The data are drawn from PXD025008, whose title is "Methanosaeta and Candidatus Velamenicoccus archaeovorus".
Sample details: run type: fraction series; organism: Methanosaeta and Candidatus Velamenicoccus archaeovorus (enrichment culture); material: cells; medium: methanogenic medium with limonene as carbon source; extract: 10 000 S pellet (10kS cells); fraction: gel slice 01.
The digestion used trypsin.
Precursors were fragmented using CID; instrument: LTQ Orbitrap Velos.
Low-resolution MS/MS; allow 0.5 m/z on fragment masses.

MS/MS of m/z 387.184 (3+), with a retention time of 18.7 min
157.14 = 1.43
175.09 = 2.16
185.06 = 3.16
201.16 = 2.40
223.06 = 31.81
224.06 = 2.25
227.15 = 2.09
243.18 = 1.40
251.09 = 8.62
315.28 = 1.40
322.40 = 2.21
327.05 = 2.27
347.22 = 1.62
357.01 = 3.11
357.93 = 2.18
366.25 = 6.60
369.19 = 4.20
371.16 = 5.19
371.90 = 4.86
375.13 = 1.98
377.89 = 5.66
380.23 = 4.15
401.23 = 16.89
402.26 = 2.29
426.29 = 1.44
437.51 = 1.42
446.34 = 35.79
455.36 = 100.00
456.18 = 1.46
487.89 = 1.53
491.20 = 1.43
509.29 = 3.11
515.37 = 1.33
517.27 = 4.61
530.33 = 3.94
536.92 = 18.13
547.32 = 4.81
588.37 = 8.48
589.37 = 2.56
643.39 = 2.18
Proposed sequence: SYEHIEPER
ID confidence: 99%
Modifications: none | Molecular formula: C50H74N14O18 | Calculated mass: 1158.5306 Da | Matched intensity: 74% | Bond coverage: 6 of 8 | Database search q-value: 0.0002 | Precursor neutral mass: 1158.530 Da | Order not shown by the fragments: E3-H4, P7-E8
Ions assigned: 175.09 -> y1 | 201.16 -> y3++ | 223.06 -> a2 | 251.09 -> b2 | 322.40 -> y5++ | 401.23 -> y3 | 402.26 -> y3 13C | 446.34 -> y7-H2O++ | 455.36 -> y7++ | 517.27 -> b4 | 530.33 -> y4 | 536.92 -> y8++ | 643.39 -> y5